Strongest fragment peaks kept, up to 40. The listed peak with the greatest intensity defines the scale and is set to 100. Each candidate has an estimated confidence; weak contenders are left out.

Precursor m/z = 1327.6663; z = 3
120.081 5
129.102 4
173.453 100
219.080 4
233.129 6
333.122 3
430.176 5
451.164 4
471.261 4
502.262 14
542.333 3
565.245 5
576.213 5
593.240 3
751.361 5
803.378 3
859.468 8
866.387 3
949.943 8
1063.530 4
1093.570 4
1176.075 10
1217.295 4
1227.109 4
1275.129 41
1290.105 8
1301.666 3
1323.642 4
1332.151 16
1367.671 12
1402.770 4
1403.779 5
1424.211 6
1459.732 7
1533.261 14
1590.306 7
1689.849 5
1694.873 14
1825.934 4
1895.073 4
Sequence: SMNPYPIIFALANPTPEILPEEVHAVRDDVMMGTGR (very likely)
Precursor error: +3.4 ppm; Bond coverage: 15 of 35; Protein: NADP-dependent malic enzyme (maeB, A0AA86AQ67); Location: 272-307; Residues the ladder does not order: S1-M2, P6-I7, P14-T15, P16-L19, P20-D28, V30-R36
Ion assignments: y23 2+ at 1275.129, y24 2+ at 1332.151, y31 2+ at 1694.873, y28 2+ at 1533.261, y25 2+ at 1367.671, y21 2+ at 1176.075, y17 2+ at 949.943, y27 2+ at 1459.732, y26 2+ at 1424.211, imm. F at 120.081, y7 at 751.361, b4 at 430.176, a5 at 565.245, b5-NH3 at 576.213, y24-NH3 2+ at 1323.642, internal-PYPI at 471.261, b9 at 1063.530, b2 at 219.080, b3 at 333.122, internal-PIIFA at 542.333, b5 at 593.240, y8 at 866.387, b7 at 803.378, b12-NH3 at 1301.666

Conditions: The study covers Sulfurospirillum multivorans and Sulfurospirillum cavolei NBRC 109482. Cells lysed by bead mill; crude extract run briefly into SDS gel, band excised, reduced, alkylated, trypsin digested, ZipTip desalted; nano-LC C18 90 min gradient, Orbitrap Fusion DDA with HCD. Sample details: material: cells; extract: crude extract, short SDS gel cleanup. The enzyme used for digestion was trypsin. The instrument in this experiment was Orbitrap Fusion; ions were fragmented by HCD.